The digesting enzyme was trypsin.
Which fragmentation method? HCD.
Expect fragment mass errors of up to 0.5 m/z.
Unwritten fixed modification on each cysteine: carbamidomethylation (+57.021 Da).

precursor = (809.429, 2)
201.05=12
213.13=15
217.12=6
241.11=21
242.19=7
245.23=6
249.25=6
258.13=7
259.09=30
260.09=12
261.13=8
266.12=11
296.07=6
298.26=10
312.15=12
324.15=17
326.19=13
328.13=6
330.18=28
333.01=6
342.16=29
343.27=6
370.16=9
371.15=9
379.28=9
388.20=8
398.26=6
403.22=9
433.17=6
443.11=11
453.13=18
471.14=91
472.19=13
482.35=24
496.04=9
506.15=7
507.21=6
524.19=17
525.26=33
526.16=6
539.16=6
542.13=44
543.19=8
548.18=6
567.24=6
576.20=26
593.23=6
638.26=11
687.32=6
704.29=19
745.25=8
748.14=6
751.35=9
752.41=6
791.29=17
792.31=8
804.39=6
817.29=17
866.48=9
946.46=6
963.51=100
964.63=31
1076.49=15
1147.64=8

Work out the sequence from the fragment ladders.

Precursor m/z 809.429 at 2+ works out to 1616.843 Da neutral mass.

y ladder as read from the C-terminus, with water plus a proton (19.018) as the base:
y? 388.20: +369.18 = an unresolved gap
y? 525.26: +137.06 = H
y? 751.35: +226.09 = a gap (could be E + P, or L/I + L/I, in either order)
y? 866.48: +115.13 = D
y? 963.51: +97.03 = P
y? 1147.64: +184.13 = a gap (could be A + L/I, or P + S, in either order)
What is left from the last y ion to MH+: 470.21 = an unresolved gap

b series read N-terminus first; origin at a proton (1.007):
b2 213.13: +212.12 = a gap (could be D + P, or L/I + V, in either order)
b3 342.16: +129.03 = E
b4 471.14: +128.98 = E
b5 542.13: +70.99 = A

Across the two ladders, b 542.13 to the complement of y 963.51: 113.22 = L/I

From these steps alone: <gap 212.12>EEALPD<gap 226.09>H<gap 369.18>. Read L as L or I.

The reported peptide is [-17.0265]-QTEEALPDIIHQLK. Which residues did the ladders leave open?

212.12 = [-17.0265]-QT (calculated 212.080)
226.09 = II (calculated 226.168)
369.18 = QLK (calculated 369.238)
The whole peptide comes to 1616.841 Da, against 1616.843 measured.

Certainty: 0.99
What each peak is: {"b2+": 213.13, "b3-H2O+": 324.15, "b3+": 342.16, "y3-H2O+": 370.16, "y3-NH3+": 371.15, "y3+": 388.20, "a4+": 443.11, "b4-H2O+": 453.13, "b4+": 471.14, "b4+ M+1": 472.19, "y8++": 482.35, "b5-H2O+": 524.19, "y4+": 525.26, "y4+ M+1": 526.16, "b5+": 542.13, "b5+ M+1": 543.19, "y5+ or b6-NH3+": 638.26, "y6+": 751.35, "y7+": 866.48, "y8-NH3+": 946.46, "y8+": 963.51, "y8+ M+1": 964.63, "y9+ or b10-NH3+": 1076.49, "y10+": 1147.64}